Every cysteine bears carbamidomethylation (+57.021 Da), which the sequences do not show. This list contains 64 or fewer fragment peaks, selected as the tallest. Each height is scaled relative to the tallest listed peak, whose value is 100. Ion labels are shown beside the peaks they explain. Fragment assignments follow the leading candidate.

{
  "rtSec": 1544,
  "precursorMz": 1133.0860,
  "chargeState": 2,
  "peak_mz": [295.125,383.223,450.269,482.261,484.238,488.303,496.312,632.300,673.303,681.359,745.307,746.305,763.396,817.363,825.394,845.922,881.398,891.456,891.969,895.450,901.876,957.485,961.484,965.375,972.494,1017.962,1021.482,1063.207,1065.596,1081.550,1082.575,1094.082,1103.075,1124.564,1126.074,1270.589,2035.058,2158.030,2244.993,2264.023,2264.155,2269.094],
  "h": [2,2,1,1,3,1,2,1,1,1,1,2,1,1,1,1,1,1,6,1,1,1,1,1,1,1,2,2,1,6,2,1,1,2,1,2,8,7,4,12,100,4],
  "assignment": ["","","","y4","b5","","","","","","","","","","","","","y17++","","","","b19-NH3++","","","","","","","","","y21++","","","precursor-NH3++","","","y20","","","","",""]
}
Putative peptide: TEPGVPVSLVNPQPSSGHFSTK (60%)

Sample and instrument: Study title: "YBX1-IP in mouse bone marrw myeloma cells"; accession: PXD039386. Organism(s): Mus musculus. The sample: material: bone marrow myeloma cells; treatment: immunoprecipitation with anti-YBX1 antibody; extract: YBX1 immunoprecipitate, in-gel trypsin digest. Enzyme used for proteolysis: trypsin. How were the spectra acquired? On Q Exactive HF, using CID.